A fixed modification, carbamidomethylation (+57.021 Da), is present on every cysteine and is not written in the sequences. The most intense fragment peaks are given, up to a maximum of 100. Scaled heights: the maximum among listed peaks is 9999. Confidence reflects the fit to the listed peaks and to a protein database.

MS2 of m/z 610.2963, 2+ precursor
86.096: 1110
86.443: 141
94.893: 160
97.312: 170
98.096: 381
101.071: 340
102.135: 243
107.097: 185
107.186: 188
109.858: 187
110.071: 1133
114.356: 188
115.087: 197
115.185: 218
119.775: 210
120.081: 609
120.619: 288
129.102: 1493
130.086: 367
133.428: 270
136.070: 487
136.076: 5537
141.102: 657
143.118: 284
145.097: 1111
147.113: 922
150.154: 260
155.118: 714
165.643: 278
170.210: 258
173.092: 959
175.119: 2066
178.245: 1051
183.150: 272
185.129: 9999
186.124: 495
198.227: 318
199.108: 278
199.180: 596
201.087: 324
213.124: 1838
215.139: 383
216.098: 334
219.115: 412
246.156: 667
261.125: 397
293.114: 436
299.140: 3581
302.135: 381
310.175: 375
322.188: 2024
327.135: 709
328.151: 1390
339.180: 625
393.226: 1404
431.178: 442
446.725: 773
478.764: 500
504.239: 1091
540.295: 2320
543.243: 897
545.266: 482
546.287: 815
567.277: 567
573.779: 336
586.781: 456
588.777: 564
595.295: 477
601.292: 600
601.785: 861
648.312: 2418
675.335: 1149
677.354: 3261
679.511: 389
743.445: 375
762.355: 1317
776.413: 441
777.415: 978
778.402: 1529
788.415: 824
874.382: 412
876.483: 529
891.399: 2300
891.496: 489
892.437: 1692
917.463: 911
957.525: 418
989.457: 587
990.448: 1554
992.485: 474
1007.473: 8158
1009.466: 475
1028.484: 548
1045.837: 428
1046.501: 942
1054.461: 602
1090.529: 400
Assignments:
- a(2)+, 185.129
- y(8)+, 1007.473
- y(5)+, 677.354
- y(4)+, 540.295
- y(1)+, 175.119
- b(2)+, 213.124
- y(7)+, 892.437
- y(8)-NH3+, 990.448
- y(6)+, 778.402
- y(3)+, 393.226
- b(3)+, 328.151
- immonium H, 110.071
- y(8)++, 504.239
- b(5)+, 543.243
- p-NH3++, 601.785
- y(7)++, 446.725
- y(2)+, 246.156
- y(5)++, 339.180
- immonium F, 120.081
- p-H2O++, 601.292
- y(8)-H2O+, 989.457
- y(9)-NH3++, 545.266
- NT internal, 216.098
Interpretation: (+26)-SVDNTHFFAR (0.60)
Neutral mass: 1218.578 Da

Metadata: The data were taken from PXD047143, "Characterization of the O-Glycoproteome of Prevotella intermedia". This sample is of Prevotella intermedia ATCC 25611 = DSM 20706 origin. Conditions of this sample: strain: ATCC 25611. Enzymatic digestion was performed using trypsin. Recorded on Orbitrap Fusion Lumos.